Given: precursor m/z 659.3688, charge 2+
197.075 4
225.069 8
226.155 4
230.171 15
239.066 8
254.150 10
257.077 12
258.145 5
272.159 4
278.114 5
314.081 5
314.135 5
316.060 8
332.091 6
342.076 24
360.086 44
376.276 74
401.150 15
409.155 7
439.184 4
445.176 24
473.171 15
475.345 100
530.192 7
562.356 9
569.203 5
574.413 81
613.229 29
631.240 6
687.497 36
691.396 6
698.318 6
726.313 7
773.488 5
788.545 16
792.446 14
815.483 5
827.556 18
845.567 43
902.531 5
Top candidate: VPDTITEWK(tmt)
Confidence: 0.75
Precursor neutral mass: 1316.723 Da
Peak identities:
197.075 4 n/a
225.069 8 n/a
226.155 4 n/a
230.171 15 whole tag
239.066 8 n/a
254.150 10 n/a
257.077 12 n/a
258.145 5 n/a
272.159 4 n/a
278.114 5 n/a
314.081 5 n/a
314.135 5 n/a
316.060 8 n/a
332.091 6 n/a
342.076 24 n/a
360.086 44 n/a
376.276 74 y1
401.150 15 n/a
409.155 7 n/a
439.184 4 n/a
445.176 24 n/a
473.171 15 n/a
475.345 100 n/a
530.192 7 n/a
562.356 9 y2
569.203 5 n/a
574.413 81 n/a
613.229 29 n/a
631.240 6 n/a
687.497 36 n/a
691.396 6 y3
698.318 6 n/a
726.313 7 n/a
773.488 5 n/a
788.545 16 n/a
792.446 14 y4
815.483 5 n/a
827.556 18 n/a
845.567 43 n/a
902.531 5 n/a

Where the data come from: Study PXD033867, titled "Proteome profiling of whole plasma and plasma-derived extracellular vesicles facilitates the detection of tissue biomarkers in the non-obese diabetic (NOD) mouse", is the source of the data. Taxon: Mus musculus. Plasma from pre-diabetic NOD mice (a type 1 diabetes model) was profiled as whole depleted plasma and as plasma-derived extracellular vesicle fractions. The aim was to test whether parallel analysis increases proteome depth and helps find tissue-enriched proteins. Sample details: strain: NOD; fraction: HiRIEF fraction 01. Proteolysis: trypsin. Data were collected with HCD fragmentation on Q Exactive HF.